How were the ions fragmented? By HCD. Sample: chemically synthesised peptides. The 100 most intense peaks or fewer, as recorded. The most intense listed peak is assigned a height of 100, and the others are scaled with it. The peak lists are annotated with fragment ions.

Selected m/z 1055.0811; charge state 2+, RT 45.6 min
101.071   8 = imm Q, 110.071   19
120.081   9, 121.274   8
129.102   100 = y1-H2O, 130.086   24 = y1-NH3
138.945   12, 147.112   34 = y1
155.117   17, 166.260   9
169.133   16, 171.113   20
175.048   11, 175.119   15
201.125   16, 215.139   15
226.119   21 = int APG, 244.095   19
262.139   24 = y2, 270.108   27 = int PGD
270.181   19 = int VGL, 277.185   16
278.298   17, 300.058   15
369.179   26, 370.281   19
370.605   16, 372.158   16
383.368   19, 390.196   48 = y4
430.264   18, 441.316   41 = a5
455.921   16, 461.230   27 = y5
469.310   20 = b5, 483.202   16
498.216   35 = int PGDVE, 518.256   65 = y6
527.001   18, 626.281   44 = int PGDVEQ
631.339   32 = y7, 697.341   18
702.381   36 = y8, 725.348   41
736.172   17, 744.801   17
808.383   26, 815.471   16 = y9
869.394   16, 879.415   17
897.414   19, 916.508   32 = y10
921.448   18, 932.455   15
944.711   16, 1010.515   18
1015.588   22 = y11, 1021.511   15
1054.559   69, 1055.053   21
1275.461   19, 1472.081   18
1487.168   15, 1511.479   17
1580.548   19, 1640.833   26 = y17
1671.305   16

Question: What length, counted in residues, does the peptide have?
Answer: Its length is 22 residues.

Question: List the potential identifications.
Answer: KVGLAPGDVEQVTLALGAGADK, 99%

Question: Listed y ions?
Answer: y1, y2, y4, y5, y6, y7, y8, y9, y10, y11 and y17.

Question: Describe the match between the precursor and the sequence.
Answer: Expected m/z 1055.0811; deviation 0.0 ppm.